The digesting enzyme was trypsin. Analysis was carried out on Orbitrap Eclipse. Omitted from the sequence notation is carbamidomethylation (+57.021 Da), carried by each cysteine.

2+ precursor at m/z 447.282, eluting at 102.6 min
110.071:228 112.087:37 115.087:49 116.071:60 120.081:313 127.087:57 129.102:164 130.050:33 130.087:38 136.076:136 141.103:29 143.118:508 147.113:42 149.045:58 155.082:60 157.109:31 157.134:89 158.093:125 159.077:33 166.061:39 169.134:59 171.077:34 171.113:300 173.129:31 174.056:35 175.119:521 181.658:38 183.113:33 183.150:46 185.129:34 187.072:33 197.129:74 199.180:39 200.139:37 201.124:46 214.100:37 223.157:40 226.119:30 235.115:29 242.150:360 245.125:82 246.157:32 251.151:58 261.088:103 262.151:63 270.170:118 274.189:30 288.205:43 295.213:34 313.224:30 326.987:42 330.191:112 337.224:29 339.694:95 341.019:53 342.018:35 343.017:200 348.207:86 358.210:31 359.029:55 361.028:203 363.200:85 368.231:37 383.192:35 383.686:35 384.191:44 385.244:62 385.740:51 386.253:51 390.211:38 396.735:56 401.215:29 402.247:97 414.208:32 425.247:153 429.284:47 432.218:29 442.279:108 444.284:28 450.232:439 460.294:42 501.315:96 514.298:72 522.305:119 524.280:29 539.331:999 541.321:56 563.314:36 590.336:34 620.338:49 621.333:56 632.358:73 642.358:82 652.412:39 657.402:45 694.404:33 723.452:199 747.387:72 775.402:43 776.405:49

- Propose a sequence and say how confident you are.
  GIALPGPLR (0.99)

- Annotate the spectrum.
  imm(R-NH3) 112.087, a2 143.118, y1-H2O 157.109, y1-NH3 158.093, b2 171.113, y1 175.119, b3 242.150, y5 2+ 270.170, y2 288.205, b4-H2O 337.224, y3-NH3 368.231, y4-NH3 425.247, y4 442.279, y5-NH3 522.305, y5 539.331, y6 652.412, y7 723.452

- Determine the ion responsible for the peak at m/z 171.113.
  The identity of the m/z 171.113 peak is b2: the first 2 residues (GI), charge 1+.

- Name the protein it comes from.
  ER-bound oxygenase mpaB/mpaB'/Rubber oxygenase catalytic domain-containing protein (Rv0276, O53682), residues 222 to 230.

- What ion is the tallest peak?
  It is y5 at m/z 539.331: the last 5 residues (PGPLR), charge 1+.